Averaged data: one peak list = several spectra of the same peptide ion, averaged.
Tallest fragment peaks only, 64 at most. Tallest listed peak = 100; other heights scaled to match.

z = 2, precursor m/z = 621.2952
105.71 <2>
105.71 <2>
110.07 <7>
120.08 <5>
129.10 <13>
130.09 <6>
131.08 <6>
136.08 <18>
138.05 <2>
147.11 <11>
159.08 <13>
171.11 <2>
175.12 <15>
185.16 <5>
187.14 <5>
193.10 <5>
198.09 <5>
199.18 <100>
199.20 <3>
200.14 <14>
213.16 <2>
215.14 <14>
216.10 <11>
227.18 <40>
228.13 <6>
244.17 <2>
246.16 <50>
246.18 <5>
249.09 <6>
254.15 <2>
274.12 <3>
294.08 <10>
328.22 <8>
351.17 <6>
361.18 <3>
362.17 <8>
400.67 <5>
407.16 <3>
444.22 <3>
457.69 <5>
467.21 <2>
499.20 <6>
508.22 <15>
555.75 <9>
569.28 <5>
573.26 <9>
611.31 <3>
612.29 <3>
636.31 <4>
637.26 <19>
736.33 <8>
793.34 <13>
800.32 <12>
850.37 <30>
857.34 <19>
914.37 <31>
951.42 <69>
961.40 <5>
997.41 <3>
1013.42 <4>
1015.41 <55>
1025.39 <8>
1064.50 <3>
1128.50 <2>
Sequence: LLTGGYEM(+15.99)DAR
Probability: 99%
Molecular formula: C52H84N14O19S
Species: Escherichia coli
Order not fixed by the main ion series: none
Annotation: 131.08: internal TG-CO | 136.08: immonium Y | 159.08: internal TG | 175.12: y1 | 187.14: internal LT-CO | 198.09: internal TGG-H2O | 199.18: a2 | 215.14: internal LT | 216.10: internal TGG | 227.18: b2 | 246.16: y2 | 328.22: b3 | 361.18: y3 | 400.67: y6++ | 407.16: internal GGYE | 444.22: y4-CH4SO | 457.69: y8++ | 499.20: y9-H2O++ | 508.22: y4 | 555.75: y10-H2O++ | 573.26: y5-CH4SO | 612.29: precursor-H2O++ | 637.26: y5 | 736.33: y6-CH4SO | 793.34: y7-CH4SO | 800.32: y6 | 850.37: y8-CH4SO | 857.34: y7 | 914.37: y8 | 951.42: y9-CH4SO | 997.41: y9-H2O | 1015.41: y9 | 1064.50: y10-CH4SO | 1128.50: y10

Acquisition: Organism of origin: Escherichia coli. The fragmentation method was HCD.